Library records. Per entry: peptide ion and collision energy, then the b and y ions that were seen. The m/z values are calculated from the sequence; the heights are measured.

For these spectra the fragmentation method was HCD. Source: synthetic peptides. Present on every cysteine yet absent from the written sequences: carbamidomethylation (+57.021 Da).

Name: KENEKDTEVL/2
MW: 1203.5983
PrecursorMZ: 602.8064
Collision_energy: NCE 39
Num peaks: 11
132.102 72 y1
231.170 72 y2
258.145 30 b2
372.188 30 b3
474.238 28 y8²⁺
487.725 35 b8²⁺
501.230 65 b4
629.325 49 b5
744.352 49 b6
845.400 26 b7
974.443 100 b8

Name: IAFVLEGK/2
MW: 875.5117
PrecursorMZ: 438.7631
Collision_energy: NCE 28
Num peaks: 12
147.113 6 y1
185.128 41 b2
204.134 18 y2
332.197 6 b3
333.177 17 y3
346.703 3 y6²⁺
431.265 4 b4
446.261 39 y4
544.349 1 b5
545.329 30 y5
692.398 100 y6
763.435 67 y7

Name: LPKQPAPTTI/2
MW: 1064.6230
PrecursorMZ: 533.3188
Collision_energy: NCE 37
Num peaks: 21
132.102 43 y1
211.144 14 b2
233.150 100 y2
282.679 7 b5²⁺
318.197 5 b6²⁺
334.197 6 y3
339.239 16 b3
366.724 6 b7²⁺
431.250 51 y4
467.298 48 b4
467.771 7 b9²⁺
476.777 10 y9²⁺
502.287 4 y5
564.350 13 b5
599.340 24 y6
635.388 41 b6
727.398 3 y7
833.488 14 b8
855.493 13 y8
934.536 8 b9
952.546 19 y9